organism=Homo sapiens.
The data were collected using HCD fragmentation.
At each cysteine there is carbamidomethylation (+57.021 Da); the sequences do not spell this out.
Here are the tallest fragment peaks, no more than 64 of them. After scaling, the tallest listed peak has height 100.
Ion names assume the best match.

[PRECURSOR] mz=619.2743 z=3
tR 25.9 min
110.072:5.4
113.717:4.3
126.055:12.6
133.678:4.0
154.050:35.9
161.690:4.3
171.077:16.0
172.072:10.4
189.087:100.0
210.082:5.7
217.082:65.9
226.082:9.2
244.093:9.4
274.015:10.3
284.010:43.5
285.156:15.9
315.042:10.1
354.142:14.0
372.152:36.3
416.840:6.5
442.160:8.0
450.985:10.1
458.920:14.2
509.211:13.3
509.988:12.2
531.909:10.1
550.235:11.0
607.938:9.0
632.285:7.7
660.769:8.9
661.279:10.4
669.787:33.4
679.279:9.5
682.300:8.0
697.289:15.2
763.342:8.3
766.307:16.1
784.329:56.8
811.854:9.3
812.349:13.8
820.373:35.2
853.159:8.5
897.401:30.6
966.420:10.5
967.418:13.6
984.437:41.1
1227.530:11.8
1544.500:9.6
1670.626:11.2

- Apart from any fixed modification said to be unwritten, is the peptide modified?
  No reportable modification.

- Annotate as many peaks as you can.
  372.152 -> y3, 509.211 -> y4, 697.289 -> y6, 784.329 -> y7, 897.401 -> y8, 984.437 -> y9, 1227.530 -> y11, 763.342 -> y14 2+, 820.373 -> y15 2+, 217.082 -> b2, 354.142 -> y3-H2O, 679.279 -> y6-H2O, 766.307 -> y7-H2O, 966.420 -> y9-H2O, 669.787 -> y12-NH3 2+, 811.854 -> y15-NH3 2+, 189.087 -> a2, 172.072 -> internal NG, 226.082 -> internal EN-H2O, 244.093 -> internal EN, 285.156 -> internal NGL, 110.072 -> imm. H, 812.349 -> y15-NH3 2+ isotope

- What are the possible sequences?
  SENGLQNESLSSTHHTD (0.99)

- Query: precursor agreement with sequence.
  Error +1.6 ppm vs. calculated m/z 619.2733.

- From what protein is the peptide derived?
  Sentrin-specific protease 6 (SENP6, Q9GZR1), residues 890 to 906.

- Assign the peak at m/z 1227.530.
  Ion y11 is the peak at m/z 1227.530: the last 11 residues (NESLSSTHHTD), charge 1+.

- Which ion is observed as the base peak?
  Identity of m/z 189.087: a2 - the first 2 residues (SE), charge 1+, minus CO.